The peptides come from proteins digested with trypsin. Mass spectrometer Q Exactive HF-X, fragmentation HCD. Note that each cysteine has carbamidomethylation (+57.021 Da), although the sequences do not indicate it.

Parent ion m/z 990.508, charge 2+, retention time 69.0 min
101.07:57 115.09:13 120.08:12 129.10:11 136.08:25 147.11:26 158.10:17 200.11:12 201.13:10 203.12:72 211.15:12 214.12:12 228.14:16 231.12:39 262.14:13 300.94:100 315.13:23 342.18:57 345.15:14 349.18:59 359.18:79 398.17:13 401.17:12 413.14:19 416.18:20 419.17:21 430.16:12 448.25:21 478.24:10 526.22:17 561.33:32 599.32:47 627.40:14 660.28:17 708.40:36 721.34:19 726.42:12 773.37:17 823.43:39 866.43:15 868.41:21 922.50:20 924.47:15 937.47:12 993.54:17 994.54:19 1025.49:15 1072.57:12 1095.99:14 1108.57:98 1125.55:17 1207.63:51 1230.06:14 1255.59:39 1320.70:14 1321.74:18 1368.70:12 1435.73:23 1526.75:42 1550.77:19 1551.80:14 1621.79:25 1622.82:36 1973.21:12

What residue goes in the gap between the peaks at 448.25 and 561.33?
The separation is 113.08, consistent with leucine or isoleucine (L/I) at residue mass 113.08.

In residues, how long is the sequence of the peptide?
18 residues.

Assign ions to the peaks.
101.07 imm. Q, 120.08 imm. F, 129.10 y1-H2O, 147.11 y1, 200.11 internal QA, 203.12 a2, 228.14 internal VQ, 231.12 b2, 262.14 y2, 315.13 internal QAD, 349.18 y3, 359.18 b3, 401.17 internal DAVD, 430.16 internal QADD, 448.25 y4, 561.33 y5, 660.28 b6, 708.40 y6, 773.37 b7, 823.43 y7, 866.43 y16-H2O²⁺, 922.50 y8, 993.54 y9, 994.54 y9 isotope, 1108.57 y10, 1207.63 y11, 1550.77 y14

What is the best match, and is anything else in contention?
MVQADDLVDAVDFLVSDK
Match confidence: 0.90

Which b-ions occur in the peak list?
b2, b3, b6 and b7.

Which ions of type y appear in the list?
y1, y2, y3, y4, y5, y6, y7, y8, y9, y10, y11 and y14.

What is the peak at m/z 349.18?
The ion y3 accounts for m/z 349.18: the last 3 residues (SDK), charge 1+.